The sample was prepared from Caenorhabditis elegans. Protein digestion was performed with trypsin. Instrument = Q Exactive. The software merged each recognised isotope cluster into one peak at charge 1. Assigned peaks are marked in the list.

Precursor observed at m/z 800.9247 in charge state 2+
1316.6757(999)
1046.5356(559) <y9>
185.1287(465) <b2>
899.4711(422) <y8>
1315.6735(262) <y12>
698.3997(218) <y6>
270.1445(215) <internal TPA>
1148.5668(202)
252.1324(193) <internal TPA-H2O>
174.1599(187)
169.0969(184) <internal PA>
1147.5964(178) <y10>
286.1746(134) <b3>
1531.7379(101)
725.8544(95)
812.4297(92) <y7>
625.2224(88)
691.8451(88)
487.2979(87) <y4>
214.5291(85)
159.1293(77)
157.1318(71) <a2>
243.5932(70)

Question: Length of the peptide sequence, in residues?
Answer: It contains 15 residues.

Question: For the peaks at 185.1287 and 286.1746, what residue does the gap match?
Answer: The match is threonine (T): gap 101.0459, residue mass 101.0477.

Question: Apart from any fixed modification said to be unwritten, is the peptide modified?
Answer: No.

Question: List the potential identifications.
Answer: ALTPATFSNPNQLAR - 0.99

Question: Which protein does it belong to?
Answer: RNA_ligase domain-containing protein (CELE_ZK287.7, Q23459), residues 36 to 50.

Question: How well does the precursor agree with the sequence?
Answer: Computed m/z 800.9257, giving -1.3 ppm error.

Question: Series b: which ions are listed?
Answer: b2 and b3.

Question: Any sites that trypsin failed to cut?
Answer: No missed sites.